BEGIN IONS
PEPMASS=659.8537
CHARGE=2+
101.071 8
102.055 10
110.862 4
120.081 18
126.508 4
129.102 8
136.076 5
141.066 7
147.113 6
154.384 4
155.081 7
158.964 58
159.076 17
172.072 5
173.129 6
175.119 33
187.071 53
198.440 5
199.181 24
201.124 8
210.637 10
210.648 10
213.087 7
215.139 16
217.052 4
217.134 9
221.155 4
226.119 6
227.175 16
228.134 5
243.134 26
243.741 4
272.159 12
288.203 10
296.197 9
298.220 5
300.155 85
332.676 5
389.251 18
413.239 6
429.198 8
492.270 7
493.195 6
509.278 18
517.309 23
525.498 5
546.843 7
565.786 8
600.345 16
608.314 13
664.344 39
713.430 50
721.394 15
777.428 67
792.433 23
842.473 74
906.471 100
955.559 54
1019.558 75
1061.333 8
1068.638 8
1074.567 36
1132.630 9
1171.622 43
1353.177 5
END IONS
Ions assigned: 175.119 (y1 +R), 288.203 (y2 +L), 389.251 (y3 +T), 517.309 (y4 +Q), 664.344 (y5 +M[Oxidation]), 332.676 (y5++), 777.428 (y6 +L), 906.471 (y7 +E), 1019.558 (y8 +L), 1132.630 (y9 +I), 187.071 (b2 +GE), 300.155 (b3 +I), 413.239 (b4 +L), 600.345 (y5-CH4SO), 713.430 (y6-CH4SO), 842.473 (y7-CH4SO), 955.559 (y8-CH4SO), 1068.638 (y9-CH4SO), 159.076 (a2), 272.159 (a3), 199.181 (int IL-CO), 215.139 (int TL), 227.175 (int IL), 243.134 (int EI), 101.071 (immonium Q), 102.055 (immonium E)
Peptide: GEILELM[Oxidation]QTLR [0.99]
Mods: oxidation on M7
Theoretical neutral mass: 1317.6962 Da
Error: -2.6 ppm
Explained intensity: 67%
Protein match: Peptide/opine/nickel ABC uptake transporter, ATP-binding protein (appF, A0A060HRQ3)
Organism: Nitrososphaera viennensis
Precursor neutral mass: 1317.693 Da
Order taken from the database: G1-E2

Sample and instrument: Species sampled: Nitrososphaera viennensis EN76. Conditions of this sample: strain: EN76; material: membrane fraction; medium: freshwater medium with ammonium chloride and pyruvate; setting: continuous bioreactor culture; extract: n-dodecyl-beta-D-maltoside solubilised membrane proteins, gel bands. The proteins underwent trypsin digestion. The spectra were recorded on Q Exactive HF. Where isotope peaks gave a fragment's charge, it was converted to its singly charged m/z.